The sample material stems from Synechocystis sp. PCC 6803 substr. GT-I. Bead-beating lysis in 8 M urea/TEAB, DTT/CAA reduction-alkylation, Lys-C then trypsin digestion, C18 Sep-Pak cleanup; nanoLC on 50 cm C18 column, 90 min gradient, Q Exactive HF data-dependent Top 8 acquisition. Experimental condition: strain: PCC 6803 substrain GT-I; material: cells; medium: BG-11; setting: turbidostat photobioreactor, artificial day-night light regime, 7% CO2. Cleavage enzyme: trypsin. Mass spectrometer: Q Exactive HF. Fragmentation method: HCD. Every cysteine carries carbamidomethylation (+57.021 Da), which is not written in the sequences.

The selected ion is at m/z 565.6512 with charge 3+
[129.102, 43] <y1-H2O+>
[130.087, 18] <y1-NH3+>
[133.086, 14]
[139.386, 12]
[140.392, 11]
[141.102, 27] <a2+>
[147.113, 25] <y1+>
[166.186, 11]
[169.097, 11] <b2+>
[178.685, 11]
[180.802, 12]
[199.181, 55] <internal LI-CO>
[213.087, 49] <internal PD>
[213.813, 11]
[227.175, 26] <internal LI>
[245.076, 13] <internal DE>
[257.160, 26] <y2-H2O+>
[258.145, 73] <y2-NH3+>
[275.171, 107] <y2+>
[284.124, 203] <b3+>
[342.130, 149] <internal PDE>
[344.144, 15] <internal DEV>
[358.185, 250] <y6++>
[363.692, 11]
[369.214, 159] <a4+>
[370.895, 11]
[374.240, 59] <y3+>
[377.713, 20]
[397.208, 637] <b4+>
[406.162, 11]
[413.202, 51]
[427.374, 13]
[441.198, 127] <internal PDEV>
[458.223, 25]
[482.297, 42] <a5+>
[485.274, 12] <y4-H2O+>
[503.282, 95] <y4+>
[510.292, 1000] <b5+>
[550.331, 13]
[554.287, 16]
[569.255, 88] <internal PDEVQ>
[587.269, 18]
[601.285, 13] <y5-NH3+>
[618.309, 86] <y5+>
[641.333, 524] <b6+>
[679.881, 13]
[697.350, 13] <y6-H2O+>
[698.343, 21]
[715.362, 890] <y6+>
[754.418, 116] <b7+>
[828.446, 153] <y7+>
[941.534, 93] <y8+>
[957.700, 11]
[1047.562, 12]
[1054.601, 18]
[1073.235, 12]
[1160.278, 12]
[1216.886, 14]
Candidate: [Delta:H(2)C(2)]-AADLIMILLPDEVQK (confidence 0.90)
Intensity explained: 93%
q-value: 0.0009
Protein match: Ketol-acid reductoisomerase (NADP(+)) (ilvC, P29107)
Location: 73-87
Measured neutral mass: 1693.932 Da